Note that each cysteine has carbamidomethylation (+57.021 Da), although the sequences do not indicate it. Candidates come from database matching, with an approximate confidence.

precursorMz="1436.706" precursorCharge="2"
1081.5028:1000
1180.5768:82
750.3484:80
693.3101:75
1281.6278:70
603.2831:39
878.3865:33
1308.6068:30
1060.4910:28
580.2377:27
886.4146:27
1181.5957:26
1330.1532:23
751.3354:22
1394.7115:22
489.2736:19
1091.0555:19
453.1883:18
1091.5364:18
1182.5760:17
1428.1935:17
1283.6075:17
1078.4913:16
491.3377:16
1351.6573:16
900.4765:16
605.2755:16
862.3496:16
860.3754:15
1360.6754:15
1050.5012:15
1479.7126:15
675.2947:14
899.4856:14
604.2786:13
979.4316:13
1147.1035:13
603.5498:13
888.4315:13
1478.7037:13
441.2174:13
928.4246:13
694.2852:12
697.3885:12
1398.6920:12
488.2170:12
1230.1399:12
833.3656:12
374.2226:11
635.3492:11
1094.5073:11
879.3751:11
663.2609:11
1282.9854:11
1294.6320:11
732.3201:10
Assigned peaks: y5 = 603.2831, y6 = 750.3484, y9 = 1081.5028, y10 = 1180.5768, y11 = 1281.6278, y12 = 1394.7115, y21^2 = 1147.1035, b6 = 693.3101, b8 = 878.3865, b9 = 979.4316, b10 = 1078.4913, b12 = 1308.6068, b14 = 1478.7037, b6-18 = 675.2947, b7-18 = 732.3201, b8-18 = 860.3754, b10-18 = 1060.4910, precursor-17^2 = 1428.1935, b14 M+1 = 1479.7126
Candidate sequences: {"TAEDYLGQTVTEAVITVPAYFNDAQR": 0.90}
Theoretical neutral mass: 2871.3927 Da | Intensity explained: 74% | Bond coverage: 12 of 25 | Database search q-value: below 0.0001 | From protein: Chaperone protein DnaK (dnaK, A0A444VTZ9) | Observed mass: 2871.397 Da

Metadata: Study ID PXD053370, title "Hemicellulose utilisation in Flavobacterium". Organism: Flavobacterium sp. F52. The sample: material: whole cells; medium: minimal A medium with glucose. Proteolysis: trypsin. Acquired on Orbitrap Fusion.